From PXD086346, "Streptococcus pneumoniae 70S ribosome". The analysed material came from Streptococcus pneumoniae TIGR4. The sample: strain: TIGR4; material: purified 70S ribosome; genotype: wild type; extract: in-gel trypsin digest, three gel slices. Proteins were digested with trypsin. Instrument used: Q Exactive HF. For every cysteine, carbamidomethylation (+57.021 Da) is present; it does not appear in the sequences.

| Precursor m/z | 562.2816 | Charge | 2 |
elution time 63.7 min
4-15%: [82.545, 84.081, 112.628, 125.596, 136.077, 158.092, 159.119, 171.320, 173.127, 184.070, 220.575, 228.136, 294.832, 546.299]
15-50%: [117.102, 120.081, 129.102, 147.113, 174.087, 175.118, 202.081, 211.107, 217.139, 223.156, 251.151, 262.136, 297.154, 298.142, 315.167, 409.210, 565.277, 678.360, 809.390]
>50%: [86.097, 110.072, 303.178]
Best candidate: NSIMLFDGAR
Reliability: toss-up
Close rivals: NSIMIFDGAR (toss-up)
What each peak is (first sequence): 175.12 y1, 303.18 y3, 565.28 y5, 678.36 y6, 809.39 y7, 202.08 b2, 315.17 b3, 158.09 y1-NH3, 184.07 b2-H2O, 297.15 b3-H2O, 298.14 b3-NH3, 174.09 a2, 86.10 Imm-L/I, 120.08 Imm-F